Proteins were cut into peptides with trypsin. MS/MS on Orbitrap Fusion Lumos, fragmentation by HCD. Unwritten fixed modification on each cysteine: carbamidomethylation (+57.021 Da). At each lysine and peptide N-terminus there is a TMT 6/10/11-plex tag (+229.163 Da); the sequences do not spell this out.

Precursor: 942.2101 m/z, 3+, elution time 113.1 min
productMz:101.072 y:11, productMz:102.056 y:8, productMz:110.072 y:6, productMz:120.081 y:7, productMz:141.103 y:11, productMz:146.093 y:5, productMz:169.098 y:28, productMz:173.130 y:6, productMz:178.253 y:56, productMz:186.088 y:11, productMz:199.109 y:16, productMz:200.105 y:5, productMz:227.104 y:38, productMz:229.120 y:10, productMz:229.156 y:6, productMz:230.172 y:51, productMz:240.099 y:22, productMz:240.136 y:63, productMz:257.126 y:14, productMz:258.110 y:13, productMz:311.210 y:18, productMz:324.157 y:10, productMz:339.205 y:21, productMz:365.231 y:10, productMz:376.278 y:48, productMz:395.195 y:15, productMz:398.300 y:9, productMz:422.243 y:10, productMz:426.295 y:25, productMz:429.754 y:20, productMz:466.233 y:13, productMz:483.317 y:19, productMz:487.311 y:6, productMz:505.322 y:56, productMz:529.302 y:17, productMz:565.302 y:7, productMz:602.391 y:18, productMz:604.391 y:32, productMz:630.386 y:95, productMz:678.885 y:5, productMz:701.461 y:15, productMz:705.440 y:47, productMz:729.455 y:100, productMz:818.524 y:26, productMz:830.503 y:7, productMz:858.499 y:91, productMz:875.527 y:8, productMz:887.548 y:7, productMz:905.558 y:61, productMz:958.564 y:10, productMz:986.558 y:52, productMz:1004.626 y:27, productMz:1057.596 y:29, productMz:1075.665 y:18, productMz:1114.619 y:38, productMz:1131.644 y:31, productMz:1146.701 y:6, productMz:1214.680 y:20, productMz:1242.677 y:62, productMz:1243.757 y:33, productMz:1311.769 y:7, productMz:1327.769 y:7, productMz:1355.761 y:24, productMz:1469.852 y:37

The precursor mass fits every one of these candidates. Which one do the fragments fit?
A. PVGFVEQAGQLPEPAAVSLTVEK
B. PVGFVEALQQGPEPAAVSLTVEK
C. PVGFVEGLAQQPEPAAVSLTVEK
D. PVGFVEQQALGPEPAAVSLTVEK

PVGFVEQAGQLPEPAAVSLTVEK, candidate A. Matched b and y ion counts: 21 for A, 17 for B, 17 for C and 19 for D.

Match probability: 99%
Annotation: 376.278 y1+, 505.322 y2+, 604.391 y3+, 705.440 y4+, 818.524 y5+, 905.558 y6+, 1004.626 y7+, 1075.665 y8+, 1146.701 y9+, 1243.757 y10+, 1469.852 y12+, 426.295 b2+, 483.317 b3+, 630.386 b4+, 729.455 b5+, 858.499 b6+, 986.558 b7+, 1057.596 b8+, 1114.619 b9+, 1242.677 b10+, 1355.761 b11+, 487.311 y2-H2O+, 887.548 y6-H2O+, 398.300 a2+, 602.391 a4+, 701.461 a5+, 830.503 a6+, 958.564 a7+, 1214.680 a10+, 1327.769 a11+, 141.103 internal PA-CO, 169.098 internal PA, 186.088 internal GQ, 199.109 internal PE-CO, 200.105 internal QA, 227.104 internal PE, 229.120 internal VE, 240.099 internal EQ-H2O, 240.136 internal PAA, 257.126 internal QAG, 258.110 internal EQ, 324.157 internal PEP, 339.205 internal QLP, 395.195 internal PEPA, 466.233 internal PEPAA, 565.302 internal PEPAAV, 101.072 Imm-Q, 102.056 Imm-E, 120.081 Imm-F, 230.172 whole tag